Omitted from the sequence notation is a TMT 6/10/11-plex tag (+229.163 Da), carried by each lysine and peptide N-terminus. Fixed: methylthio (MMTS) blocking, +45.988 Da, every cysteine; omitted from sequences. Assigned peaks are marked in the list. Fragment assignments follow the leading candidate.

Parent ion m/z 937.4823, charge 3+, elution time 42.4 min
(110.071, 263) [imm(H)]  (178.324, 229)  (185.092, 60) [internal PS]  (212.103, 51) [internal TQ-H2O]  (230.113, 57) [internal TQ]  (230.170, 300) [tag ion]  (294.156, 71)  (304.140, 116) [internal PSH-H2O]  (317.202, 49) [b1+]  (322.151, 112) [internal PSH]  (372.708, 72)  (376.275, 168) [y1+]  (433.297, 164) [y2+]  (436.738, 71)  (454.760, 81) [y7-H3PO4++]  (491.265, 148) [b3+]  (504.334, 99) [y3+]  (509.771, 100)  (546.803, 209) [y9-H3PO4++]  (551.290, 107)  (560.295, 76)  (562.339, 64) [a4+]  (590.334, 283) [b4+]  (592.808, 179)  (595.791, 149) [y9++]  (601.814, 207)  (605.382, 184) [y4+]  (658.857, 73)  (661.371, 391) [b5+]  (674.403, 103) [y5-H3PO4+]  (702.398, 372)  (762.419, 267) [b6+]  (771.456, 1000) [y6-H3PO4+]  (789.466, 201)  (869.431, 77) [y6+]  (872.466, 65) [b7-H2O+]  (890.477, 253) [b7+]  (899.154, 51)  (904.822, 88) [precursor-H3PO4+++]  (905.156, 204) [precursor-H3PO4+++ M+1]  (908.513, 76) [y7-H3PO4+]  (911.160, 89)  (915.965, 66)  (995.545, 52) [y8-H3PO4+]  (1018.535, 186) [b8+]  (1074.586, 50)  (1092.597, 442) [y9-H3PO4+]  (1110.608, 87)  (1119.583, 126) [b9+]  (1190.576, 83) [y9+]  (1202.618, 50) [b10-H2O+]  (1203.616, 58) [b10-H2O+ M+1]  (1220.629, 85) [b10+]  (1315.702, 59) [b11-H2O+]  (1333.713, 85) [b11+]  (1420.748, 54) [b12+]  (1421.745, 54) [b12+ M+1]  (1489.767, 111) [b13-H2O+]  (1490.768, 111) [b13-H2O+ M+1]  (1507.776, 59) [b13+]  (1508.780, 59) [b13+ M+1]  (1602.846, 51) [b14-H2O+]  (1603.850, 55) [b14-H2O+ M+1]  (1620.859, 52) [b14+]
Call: SSSVATQQTTLSSIPSHPS(ph)TAGK (confidence 98%)
Formula: C110[13C]8H199N30[15N]2O44P
Share of listed intensity explained: 77%
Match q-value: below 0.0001
Precursor neutral mass: 2809.425 Da

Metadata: Sample organism: Mus musculus. Conditions of this sample: strain: C57BL/6J; material: quadriceps muscle; extract: TiO2 phosphopeptide enrichment (acetyl-lysine flow-through); sex: female; mixed groups: young, aged, aged + Corylin, pooled reference. Proteins were subjected to digestion with trypsin. Instrument for these spectra: Orbitrap Fusion Lumos.